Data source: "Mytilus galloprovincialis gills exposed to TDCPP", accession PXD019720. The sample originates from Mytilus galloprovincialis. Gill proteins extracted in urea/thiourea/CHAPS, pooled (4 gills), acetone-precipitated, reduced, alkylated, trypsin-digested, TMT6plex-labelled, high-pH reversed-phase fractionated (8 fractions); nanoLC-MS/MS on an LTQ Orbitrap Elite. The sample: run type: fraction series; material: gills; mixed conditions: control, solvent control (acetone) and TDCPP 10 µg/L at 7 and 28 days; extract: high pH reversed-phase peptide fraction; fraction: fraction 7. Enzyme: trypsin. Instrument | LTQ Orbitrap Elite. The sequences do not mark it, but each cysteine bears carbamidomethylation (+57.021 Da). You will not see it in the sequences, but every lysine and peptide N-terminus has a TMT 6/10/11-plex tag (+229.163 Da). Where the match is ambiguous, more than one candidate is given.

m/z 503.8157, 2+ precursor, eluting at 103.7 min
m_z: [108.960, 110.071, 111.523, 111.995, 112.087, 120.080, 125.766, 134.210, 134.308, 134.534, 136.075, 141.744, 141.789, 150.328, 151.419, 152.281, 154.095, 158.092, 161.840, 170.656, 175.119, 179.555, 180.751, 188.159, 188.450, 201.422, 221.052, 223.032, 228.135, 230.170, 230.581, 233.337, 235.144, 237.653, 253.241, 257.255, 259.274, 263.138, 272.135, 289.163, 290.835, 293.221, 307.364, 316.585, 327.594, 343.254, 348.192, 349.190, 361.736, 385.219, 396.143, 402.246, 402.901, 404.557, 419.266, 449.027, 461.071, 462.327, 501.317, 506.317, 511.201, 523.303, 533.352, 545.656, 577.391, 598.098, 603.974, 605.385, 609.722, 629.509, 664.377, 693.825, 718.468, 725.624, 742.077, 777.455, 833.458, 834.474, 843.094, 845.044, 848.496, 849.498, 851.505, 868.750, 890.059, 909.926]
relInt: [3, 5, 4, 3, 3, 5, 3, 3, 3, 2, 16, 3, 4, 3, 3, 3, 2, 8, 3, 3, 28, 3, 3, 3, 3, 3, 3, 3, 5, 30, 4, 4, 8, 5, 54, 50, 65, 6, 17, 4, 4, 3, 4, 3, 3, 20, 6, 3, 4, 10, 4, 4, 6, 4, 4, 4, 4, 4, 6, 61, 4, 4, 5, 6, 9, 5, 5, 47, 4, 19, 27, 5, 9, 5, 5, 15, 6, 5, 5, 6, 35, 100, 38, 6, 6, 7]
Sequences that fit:
  LYVLGGR (prob. 90%)
Modifications: only the fixed ones; Molecular formula: C44[13C]4H80N11[15N]O11; Calculated mass: 1005.6174 Da; Precursor error: -0.6 ppm; Intensity explained: 33%; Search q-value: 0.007; Organism: Mytilus galloprovincialis; Precursor neutral mass: 1005.617 Da
Marked peaks: 112.087 -> immonium R-NH3 | 136.075 -> immonium Y | 158.092 -> y1-NH3+ | 175.119 -> y1+ | 228.135 -> int(LGG) | 230.170 -> tag ion | 272.135 -> y3-NH3+ | 289.163 -> y3+ | 343.254 -> b1+ | 385.219 -> y4-NH3+ | 402.246 -> y4+ | 501.317 -> y5+ | 506.317 -> b2+ | 577.391 -> a3+ | 605.385 -> b3+ | 664.377 -> y6+ | 718.468 -> b4+